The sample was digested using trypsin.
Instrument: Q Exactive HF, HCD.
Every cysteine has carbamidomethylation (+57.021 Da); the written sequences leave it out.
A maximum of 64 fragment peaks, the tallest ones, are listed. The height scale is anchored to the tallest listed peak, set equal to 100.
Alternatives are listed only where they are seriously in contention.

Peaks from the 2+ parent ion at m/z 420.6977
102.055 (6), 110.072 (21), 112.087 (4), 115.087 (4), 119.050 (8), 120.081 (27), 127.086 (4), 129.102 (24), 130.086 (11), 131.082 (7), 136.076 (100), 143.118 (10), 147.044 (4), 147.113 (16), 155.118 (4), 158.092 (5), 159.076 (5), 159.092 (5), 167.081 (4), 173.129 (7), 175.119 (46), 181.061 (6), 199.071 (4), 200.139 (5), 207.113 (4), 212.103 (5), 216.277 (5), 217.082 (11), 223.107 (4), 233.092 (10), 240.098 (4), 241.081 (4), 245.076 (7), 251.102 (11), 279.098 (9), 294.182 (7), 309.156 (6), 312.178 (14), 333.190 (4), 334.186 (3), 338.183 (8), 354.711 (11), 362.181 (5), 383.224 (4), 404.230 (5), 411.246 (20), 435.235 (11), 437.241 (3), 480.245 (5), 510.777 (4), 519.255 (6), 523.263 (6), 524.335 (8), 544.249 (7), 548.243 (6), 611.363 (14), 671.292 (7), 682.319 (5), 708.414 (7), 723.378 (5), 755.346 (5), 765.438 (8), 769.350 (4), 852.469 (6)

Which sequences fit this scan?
{"ASYDAWK": "near certain"}

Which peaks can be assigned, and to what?
y1-H2O 129.10
y1-NH3 130.09
a2 131.08
Y immonium 136.08
y1 147.11
b2 159.08
W immonium 159.09
y2 333.19
y3 404.23
y4 519.26
y5 682.32
y6 769.35

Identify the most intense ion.
What appears at m/z 136.076 is Y immonium, namely the immonium ion of tyrosine.

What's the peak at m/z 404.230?
That peak, m/z 404.230, is y3: the last 3 residues (AWK), charge 1+.

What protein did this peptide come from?
E3 ubiquitin-protein ligase UBR4 (UBR4, Q5T4S7), residues 4066 to 4072.

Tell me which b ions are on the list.
b2.